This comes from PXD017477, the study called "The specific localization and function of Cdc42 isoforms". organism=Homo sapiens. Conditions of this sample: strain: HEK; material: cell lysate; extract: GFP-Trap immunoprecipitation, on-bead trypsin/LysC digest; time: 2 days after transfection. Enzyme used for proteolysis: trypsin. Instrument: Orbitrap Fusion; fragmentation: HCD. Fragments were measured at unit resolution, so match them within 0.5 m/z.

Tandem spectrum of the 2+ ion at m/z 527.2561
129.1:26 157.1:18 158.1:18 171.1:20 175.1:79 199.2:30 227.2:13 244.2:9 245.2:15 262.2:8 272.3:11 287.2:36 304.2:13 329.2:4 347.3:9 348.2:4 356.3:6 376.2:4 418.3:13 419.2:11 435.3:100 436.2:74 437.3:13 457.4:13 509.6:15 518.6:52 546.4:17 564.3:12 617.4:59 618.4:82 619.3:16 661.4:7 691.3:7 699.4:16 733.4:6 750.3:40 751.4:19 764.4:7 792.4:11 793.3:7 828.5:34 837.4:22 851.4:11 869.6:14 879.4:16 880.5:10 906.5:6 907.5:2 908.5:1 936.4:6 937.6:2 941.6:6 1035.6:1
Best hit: FRWNGMSR
Confidence: 0.99
Competing matches: nothing close
Modifications: none
Elemental formula: C46H68N16O11S
Precursor error: +0.2 ppm
Share of listed intensity explained: 39%
Bond coverage: 6 of 7
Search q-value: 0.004
Protein's organism: Homo sapiens
Precursor neutral mass: 1052.498 Da
Ions assigned:
129.1 26 none
157.1 18 y1-H2O
158.1 18 y1-NH3
171.1 20 none
175.1 79 y1
199.2 30 none
227.2 13 none
244.2 9 y2-H2O
245.2 15 y2-NH3
262.2 8 y2
272.3 11 none
287.2 36 b2-NH3
304.2 13 b2
329.2 4 none
347.3 9 none
348.2 4 none
356.3 6 none
376.2 4 y3-NH3
418.3 13 none
419.2 11 none
435.3 100 none
436.2 74 none
437.3 13 none
457.4 13 none
509.6 15 none
518.6 52 p-H2O++
546.4 17 none
564.3 12 y5
617.4 59 none
618.4 82 none
619.3 16 none
661.4 7 b5
691.3 7 none
699.4 16 none
733.4 6 y6-NH3
750.3 40 y6
751.4 19 y6 iso1
764.4 7 a6
792.4 11 b6
793.3 7 b6 iso1
828.5 34 none
837.4 22 none
851.4 11 a7
869.6 14 none
879.4 16 b7
880.5 10 b7 iso1
906.5 6 y7
907.5 2 y7 iso1
908.5 1 none
936.4 6 none
937.6 2 none
941.6 6 none
1035.6 1 none